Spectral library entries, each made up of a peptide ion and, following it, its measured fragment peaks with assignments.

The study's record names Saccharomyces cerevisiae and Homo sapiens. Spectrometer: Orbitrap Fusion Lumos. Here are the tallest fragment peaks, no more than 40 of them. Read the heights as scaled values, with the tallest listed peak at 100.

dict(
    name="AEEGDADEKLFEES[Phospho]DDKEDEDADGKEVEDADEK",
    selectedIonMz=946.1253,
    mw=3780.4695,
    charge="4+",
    data=[
    (173.093,100,"a2"),
    (186.124,12,"internal GK"),
    (201.088,91,"b2"),
    (240.135,17),
    (258.146,45,"y2-H2O"),
    (276.156,54,"y2"),
    (284.089,12,"internal EGD-H2O"),
    (302.099,18,"internal EGD"),
    (330.131,11,"b3"),
    (391.184,12,"y3"),
    (462.221,34,"y4"),
    (470.153,14),
    (560.265,21,"y10^2"),
    (577.249,22,"y5"),
    (653.296,15,"y12^2"),
    (706.291,30,"y6"),
    (729.344,11),
    (805.359,35,"y7"),
    (839.602,11),
    (840.376,10),
    (844.370,13),
    (867.611,12),
    (872.114,11),
    (921.884,18),
    (922.135,19),
    (934.402,53,"y8"),
    (961.412,11,"y17^2"),
    (1018.927,11,"y18^2"),
    (1058.462,14,"b10"),
    (1119.485,36),
    (1119.803,20),
    (1120.523,14),
    (1161.815,15),
    (1175.468,12,"y21-H3PO4^2"),
    (1234.546,10,"y11"),
    (1239.994,10,"y22-H3PO4^2"),
    (1305.574,14,"y12"),
    (1313.526,13,"y23-H3PO4^2"),
    (1314.029,25,"y23-H3PO4^2 iso1"),
    (1370.069,11,"y24-H3PO4^2")
]
)
Confidence: 0.99

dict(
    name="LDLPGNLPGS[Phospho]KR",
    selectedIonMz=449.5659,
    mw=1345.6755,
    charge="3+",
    data=[
    (155.082,10,"internal PG"),
    (167.056,6),
    (169.053,7),
    (175.119,10,"y1"),
    (178.274,46),
    (183.113,11),
    (201.124,26,"a2"),
    (208.954,10),
    (210.951,14),
    (223.064,7),
    (225.061,8),
    (227.040,6),
    (229.119,25,"b2"),
    (269.125,43,"internal PGN"),
    (303.215,8,"y2"),
    (320.920,13),
    (322.917,9),
    (343.016,7),
    (345.014,8),
    (354.215,26),
    (361.027,53),
    (363.025,78),
    (365.183,7),
    (382.210,16,"internal LPGN"),
    (405.734,8,"y8-H3PO4^2"),
    (415.038,13),
    (429.257,8,"y4-H3PO4"),
    (431.089,13),
    (433.087,8),
    (445.749,12),
    (454.261,68,"y9-H3PO4^2"),
    (467.840,24),
    (503.249,18,"y9^2"),
    (510.803,14,"y10-H3PO4^2"),
    (526.311,100,"y5-H3PO4"),
    (624.289,24,"y5"),
    (639.395,7,"y6-H3PO4"),
    (753.441,8,"y7-H3PO4"),
    (810.458,13,"y8-H3PO4"),
    (907.514,9,"y9-H3PO4")
]
)
Confidence: 0.99